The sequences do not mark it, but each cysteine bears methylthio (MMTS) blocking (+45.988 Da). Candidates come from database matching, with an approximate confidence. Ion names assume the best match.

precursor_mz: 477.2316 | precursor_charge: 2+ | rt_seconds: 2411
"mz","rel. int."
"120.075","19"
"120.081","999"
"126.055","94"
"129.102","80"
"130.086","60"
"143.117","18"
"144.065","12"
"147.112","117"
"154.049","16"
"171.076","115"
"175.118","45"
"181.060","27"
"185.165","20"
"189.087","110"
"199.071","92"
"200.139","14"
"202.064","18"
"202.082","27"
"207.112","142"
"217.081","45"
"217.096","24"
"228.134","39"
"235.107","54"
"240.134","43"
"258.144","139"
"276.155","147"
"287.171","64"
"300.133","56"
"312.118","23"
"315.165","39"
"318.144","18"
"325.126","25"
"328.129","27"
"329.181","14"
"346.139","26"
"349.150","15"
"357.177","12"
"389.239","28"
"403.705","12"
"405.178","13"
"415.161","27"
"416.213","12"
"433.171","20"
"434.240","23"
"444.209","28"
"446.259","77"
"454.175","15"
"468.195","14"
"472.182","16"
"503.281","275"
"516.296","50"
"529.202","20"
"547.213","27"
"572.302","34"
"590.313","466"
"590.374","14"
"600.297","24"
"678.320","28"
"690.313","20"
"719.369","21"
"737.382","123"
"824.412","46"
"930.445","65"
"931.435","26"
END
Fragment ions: 147.112 is y(1) +K | 276.155 is y(2) +E | 389.239 is y(3) +I | 446.259 is y(4) +G | 503.281 is y(5) +G | 590.313 is y(6) +S | 737.382 is y(7) +F | 824.412 is y(8) +S | 217.081 is b(2) +ES | 129.102 is y(1)-H2O | 130.086 is y(1)-NH3 | 258.144 is y(2)-H2O | 572.302 is y(6)-H2O | 719.369 is y(7)-H2O | 403.705 is y(8)-H2O(2+) | 199.071 is b(2)-H2O | 346.139 is b(3)-H2O | 433.171 is b(4)-H2O | 547.213 is b(6)-H2O | 189.087 is a(2) | 202.082 is int(SGG) | 207.112 is int(SF-CO) | 217.096 is int(SF-H2O) | 228.134 is int(GGI) | 235.107 is int(SF) | 315.165 is int(SGGI) | 349.150 is int(FSGG) | 357.177 is int(GGIE) | 120.081 is Imm-F
Top hit: ESFSGGIEK - 99%
PTMs: none | Elemental formula: C41H64N10O16 | Monoisotopic mass: 952.4502 Da | Precursor error: -1.6 ppm | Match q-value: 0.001 | Observed mass: 952.449 Da | Residues whose order the peaks leave open: none

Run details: Material from Marchantia polymorpha was analysed. Proteins were proteolysed with trypsin. Tandem mass spectra were obtained on Orbitrap Exploris 480 by means of HCD fragmentation.